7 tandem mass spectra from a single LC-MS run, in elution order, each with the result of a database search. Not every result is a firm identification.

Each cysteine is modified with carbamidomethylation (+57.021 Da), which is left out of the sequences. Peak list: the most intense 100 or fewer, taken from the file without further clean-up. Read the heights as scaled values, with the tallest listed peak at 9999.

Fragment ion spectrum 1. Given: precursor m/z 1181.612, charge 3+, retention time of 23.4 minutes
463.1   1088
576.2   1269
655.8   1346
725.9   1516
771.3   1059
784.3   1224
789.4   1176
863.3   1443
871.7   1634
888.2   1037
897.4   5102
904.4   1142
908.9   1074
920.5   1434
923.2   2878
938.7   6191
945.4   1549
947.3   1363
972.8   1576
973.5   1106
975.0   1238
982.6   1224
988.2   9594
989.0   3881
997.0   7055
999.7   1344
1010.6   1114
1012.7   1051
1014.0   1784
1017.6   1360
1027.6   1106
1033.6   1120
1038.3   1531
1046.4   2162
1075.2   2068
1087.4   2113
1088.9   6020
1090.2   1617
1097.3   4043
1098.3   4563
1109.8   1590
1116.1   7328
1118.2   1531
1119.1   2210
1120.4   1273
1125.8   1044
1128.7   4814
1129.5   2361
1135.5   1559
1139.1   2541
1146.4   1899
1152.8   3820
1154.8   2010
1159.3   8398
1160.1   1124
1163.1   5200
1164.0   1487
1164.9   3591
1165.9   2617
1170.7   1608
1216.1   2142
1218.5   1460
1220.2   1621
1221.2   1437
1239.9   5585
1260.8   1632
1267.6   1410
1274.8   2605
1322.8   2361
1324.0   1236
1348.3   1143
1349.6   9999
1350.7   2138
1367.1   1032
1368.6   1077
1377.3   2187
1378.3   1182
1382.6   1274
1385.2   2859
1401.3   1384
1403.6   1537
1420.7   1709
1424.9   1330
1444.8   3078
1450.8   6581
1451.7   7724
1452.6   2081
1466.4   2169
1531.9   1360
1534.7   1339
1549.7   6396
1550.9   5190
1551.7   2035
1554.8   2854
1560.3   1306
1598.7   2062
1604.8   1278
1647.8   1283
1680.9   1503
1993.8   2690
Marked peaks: 576.2 b5, 725.9 y12^2, 771.3 b7-18, 784.3 y6, 789.4 b7, 897.4 y7, 938.7 b17-18^2, 988.2 b18-18^2 or y17-18^2, 997.0 y17^2 or b18^2, 1010.6 y8, 1046.4 b19^2, 1097.3 b20^2, 1135.5 y19^2, 1170.7 y20^2, 1349.6 y11, 1350.7 y11+i, 1377.3 y24^2, 1403.6 b13-17, 1420.7 b13, 1450.8 y12, 1531.9 y13-18 or b14-18, 1549.7 y13 or b14
Match: EYAIVNVGELNAFEENTVVTPELLLEYGFIR at M+1 [probable]
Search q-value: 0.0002 | Measured neutral mass: 3541.814 Da (M+1 peak)

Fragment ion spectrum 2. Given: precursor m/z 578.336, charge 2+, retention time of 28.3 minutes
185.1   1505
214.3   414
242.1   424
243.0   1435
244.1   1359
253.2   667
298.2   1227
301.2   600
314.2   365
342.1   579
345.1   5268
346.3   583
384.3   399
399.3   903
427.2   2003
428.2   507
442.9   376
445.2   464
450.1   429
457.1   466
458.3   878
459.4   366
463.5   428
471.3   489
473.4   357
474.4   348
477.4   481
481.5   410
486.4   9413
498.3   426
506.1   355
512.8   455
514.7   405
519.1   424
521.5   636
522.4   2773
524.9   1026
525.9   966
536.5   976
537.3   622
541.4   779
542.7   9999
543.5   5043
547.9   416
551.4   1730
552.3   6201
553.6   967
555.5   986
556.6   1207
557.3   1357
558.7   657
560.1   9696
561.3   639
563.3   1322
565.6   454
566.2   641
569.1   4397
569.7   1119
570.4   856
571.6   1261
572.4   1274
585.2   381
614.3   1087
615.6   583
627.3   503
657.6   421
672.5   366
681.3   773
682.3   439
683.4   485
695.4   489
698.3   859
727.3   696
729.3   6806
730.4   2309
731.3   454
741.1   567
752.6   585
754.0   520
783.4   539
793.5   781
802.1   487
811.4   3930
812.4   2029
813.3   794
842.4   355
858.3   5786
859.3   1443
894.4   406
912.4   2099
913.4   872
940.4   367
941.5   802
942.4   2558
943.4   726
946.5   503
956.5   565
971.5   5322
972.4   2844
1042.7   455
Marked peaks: 185.1 b2, 298.2 b3, 345.1 y3, 399.3 a4, 427.2 b4, 428.2 b4+i, 458.3 y4, 459.4 y4+i, 486.4 y9^2, 557.3 y5, 569.1 parent-18^2, 614.3 y6, 681.3 b7-17, 682.3 b7-17+i, 698.3 b7, 729.3 y7, 730.4 y7+i, 811.4 b8, 812.4 b8+i, 858.3 y8, 859.3 y8+i, 894.4 b9-18, 912.4 b9, 913.4 b9+i, 971.5 y9, 972.4 y9+i
Match: LALEN(deam)GVITPK [confident]
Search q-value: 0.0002 | Measured neutral mass: 1154.657 Da

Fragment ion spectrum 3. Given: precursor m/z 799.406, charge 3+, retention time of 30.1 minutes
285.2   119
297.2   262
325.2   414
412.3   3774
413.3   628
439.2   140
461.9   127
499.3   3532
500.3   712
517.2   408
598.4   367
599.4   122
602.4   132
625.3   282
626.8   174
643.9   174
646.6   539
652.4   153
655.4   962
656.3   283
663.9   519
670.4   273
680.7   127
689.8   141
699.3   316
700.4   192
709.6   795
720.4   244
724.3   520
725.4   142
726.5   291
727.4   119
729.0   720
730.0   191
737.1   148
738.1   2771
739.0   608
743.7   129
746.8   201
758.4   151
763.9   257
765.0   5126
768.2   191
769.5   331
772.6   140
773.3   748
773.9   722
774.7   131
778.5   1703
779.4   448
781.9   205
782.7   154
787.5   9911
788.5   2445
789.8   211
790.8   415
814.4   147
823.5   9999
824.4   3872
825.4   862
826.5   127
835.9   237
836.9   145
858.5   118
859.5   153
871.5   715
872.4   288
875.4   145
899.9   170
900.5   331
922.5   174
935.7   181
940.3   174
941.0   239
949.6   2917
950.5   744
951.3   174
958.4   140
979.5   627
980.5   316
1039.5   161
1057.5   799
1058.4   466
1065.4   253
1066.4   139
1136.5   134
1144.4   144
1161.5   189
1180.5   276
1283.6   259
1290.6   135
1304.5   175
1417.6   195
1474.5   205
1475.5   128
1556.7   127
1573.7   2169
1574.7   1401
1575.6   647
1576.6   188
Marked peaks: 412.3 y9^2, 499.3 y5, 500.3 y5+i, 598.4 y6, 599.4 y6+i, 655.4 y7, 656.3 y7+i, 670.4 y14^2, 699.3 b8, 726.5 y8, 727.4 y8+i, 729.0 b16-18^2, 738.1 b16^2, 778.5 b17-18^2, 787.5 b17^2, 823.5 y9, 824.4 y9+i, 835.9 b18^2, 949.6 b21^2, 979.5 y11, 980.5 y11+i, 1057.5 b12, 1058.4 b12+i, 1304.5 b14, 1417.6 b15, 1474.5 b16, 1475.5 b16+i, 1573.7 b17, 1574.7 b17+i
Match: GAGVQGTQN(deam)GSVSCIGVPAGVPGGIR [probable] or GAGVQGTQ(deam)NGSVSCIGVPAGVPGGIR [unlikely]
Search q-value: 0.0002 | Measured neutral mass: 2395.196 Da

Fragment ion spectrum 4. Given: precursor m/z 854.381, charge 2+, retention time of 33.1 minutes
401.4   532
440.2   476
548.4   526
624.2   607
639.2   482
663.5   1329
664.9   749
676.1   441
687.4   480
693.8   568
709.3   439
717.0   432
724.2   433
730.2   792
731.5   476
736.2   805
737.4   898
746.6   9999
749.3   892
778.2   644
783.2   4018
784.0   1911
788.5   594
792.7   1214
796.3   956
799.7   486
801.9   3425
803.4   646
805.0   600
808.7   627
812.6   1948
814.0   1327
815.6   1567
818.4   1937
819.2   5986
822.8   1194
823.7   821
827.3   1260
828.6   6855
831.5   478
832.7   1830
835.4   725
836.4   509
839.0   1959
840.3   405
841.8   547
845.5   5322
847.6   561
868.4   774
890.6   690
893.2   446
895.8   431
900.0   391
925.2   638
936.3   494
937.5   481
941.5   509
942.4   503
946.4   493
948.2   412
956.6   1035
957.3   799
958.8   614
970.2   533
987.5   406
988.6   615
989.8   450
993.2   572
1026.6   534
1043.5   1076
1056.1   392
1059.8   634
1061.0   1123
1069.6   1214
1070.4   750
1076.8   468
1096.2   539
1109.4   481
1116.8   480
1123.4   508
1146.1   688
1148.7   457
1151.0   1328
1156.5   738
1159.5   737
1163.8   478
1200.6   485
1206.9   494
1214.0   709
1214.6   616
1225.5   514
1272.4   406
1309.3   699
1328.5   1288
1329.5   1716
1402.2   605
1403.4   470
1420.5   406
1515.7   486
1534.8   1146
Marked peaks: 401.4 y3, 548.4 y4, 639.2 b6, 663.5 y5, 737.4 y12-18^2, 746.6 y12^2, 749.3 b7-18, 801.9 y13-18^2, 845.5 parent-18^2, 941.5 y7, 1069.6 y8, 1070.4 y8+i, 1328.5 y11, 1515.7 b13-18
Match: SEYN(deam)GSQDYDFILR [probable]
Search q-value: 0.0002 | Measured neutral mass: 1706.747 Da

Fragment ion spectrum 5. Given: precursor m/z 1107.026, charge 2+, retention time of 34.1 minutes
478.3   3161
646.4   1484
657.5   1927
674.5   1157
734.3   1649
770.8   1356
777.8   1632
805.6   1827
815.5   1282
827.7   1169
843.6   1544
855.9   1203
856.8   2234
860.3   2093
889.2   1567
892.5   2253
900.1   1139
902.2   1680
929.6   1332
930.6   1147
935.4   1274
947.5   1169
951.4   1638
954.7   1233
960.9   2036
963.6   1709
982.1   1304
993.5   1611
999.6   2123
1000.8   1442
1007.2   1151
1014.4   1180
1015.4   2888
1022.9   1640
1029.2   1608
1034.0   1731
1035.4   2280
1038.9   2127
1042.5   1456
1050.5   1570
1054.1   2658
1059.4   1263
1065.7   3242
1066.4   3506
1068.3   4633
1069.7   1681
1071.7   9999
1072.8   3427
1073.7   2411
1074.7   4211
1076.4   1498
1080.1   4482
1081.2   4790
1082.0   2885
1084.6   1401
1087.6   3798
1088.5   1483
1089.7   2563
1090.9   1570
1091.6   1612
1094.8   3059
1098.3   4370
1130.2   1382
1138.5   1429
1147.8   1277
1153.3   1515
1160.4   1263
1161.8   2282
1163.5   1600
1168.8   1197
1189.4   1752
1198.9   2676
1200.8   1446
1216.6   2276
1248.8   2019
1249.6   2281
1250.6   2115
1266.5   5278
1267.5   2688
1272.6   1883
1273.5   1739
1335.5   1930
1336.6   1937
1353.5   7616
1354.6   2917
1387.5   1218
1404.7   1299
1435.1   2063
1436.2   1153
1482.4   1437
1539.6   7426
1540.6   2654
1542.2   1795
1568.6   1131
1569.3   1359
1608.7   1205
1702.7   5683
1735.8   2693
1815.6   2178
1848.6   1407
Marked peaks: 478.3 y4, 646.4 a6, 935.4 y8, 947.5 b8, 993.5 y17^2, 1098.3 parent-18^2, 1266.5 y11, 1267.5 y11+i, 1336.6 y12-17, 1353.5 y12, 1354.6 y12+i, 1539.6 y13, 1540.6 y13+i, 1702.7 y14, 1735.8 b15
Match: NIAVIYWSN(deam)SENTEIMAEK [possible] or NIAVIYWSNSEN(deam)TEIMAEK [possible]
Measured neutral mass: 2212.037 Da

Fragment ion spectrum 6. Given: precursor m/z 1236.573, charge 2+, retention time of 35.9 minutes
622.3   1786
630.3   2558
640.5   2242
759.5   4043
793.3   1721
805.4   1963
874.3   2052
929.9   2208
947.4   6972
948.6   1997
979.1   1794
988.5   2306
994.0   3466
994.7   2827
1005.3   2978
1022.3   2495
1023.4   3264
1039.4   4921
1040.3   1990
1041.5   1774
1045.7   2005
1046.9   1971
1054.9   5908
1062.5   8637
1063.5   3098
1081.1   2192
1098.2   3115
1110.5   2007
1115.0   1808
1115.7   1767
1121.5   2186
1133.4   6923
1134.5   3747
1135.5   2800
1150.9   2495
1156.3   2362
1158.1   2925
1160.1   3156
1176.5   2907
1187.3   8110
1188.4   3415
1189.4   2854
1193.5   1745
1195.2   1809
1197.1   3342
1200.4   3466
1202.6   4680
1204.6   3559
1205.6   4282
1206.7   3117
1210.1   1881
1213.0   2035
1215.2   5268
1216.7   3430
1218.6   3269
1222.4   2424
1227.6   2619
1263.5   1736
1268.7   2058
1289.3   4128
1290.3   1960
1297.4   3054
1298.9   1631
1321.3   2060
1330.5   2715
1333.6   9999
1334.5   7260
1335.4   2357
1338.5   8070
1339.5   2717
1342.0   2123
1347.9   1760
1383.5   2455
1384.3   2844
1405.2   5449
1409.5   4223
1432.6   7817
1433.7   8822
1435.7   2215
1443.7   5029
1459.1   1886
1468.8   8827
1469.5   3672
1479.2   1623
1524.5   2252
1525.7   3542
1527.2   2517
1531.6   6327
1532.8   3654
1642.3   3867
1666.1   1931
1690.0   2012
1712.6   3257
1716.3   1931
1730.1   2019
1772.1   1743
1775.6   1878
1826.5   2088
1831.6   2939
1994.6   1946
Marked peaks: 630.3 y6, 759.5 y7, 793.3 b7-18, 947.4 y9, 948.6 y9+i, 1022.3 b9-17, 1039.4 b9, 1040.3 b9+i, 1062.5 y10, 1063.5 y10+i, 1121.5 b10-17, 1133.4 y11, 1134.5 y11+i, 1204.6 y12, 1333.6 y13, 1334.5 y13+i, 1338.5 b12, 1339.5 b12+i, 1409.5 b13, 1432.6 y14, 1524.5 b14, 1531.6 y15, 1712.6 b16
Match: YAEFEGNEVVEAADGMEAVELAK at M+1 [confident]
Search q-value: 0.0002 | Measured neutral mass: 2471.131 Da (M+1 peak)

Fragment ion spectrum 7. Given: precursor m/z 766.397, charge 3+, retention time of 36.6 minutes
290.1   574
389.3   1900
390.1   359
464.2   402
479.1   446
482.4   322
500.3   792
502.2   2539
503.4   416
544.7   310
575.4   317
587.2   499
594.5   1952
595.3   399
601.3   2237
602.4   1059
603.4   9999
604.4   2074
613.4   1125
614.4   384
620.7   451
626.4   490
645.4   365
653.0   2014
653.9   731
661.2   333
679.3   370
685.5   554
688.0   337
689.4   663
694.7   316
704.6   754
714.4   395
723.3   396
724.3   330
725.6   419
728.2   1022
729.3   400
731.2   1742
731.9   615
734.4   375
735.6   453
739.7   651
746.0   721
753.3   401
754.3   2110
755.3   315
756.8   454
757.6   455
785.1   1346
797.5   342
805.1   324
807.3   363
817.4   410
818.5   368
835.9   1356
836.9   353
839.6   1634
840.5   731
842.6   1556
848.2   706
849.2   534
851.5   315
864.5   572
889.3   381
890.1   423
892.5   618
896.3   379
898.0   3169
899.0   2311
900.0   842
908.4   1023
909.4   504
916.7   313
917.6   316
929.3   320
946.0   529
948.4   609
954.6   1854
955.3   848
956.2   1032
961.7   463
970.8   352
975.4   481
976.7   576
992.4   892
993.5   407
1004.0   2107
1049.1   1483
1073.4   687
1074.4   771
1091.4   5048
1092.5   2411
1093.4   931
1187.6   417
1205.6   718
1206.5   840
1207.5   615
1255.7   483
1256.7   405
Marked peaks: 290.1 y2, 389.3 y3, 390.1 y3+i, 502.2 y4, 503.4 y4+i, 601.3 y5, 602.4 y5+i, 603.4 y11^2, 613.4 b6, 614.4 b6+i, 653.0 y12^2, 723.3 b14^2, 728.2 b7, 729.3 b7+i, 734.4 y13^2, 785.1 y14^2, 839.6 b16-18^2, 842.6 y15^2, 851.5 y7, 898.0 b17^2, 908.4 y8, 909.4 y8+i, 954.6 b18^2, 955.3 y17^2, 992.4 b9, 993.5 b9+i, 1004.0 b19^2, 1091.4 b10, 1092.5 b10+i, 1205.6 y11
Match: GESLILDTYVPAEGSYVLVDR at M+1 [confident]
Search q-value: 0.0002 | Measured neutral mass: 2296.169 Da (M+1 peak)

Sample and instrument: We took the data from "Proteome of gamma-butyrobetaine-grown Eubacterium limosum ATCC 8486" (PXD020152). Sample organism: Eubacterium limosum. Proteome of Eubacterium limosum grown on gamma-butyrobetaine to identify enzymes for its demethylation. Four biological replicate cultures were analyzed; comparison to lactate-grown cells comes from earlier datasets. The sample: strain: ATCC 8486; genome: CP019962.1; material: cells; treatment: gamma-butyrobetaine as growth substrate; dose: 50 mM; medium: defined anaerobic low salt medium. Proteolysis: trypsin. These spectra were measured on Orbitrap Fusion. Fragments were measured at unit resolution, so match them within 0.5 m/z.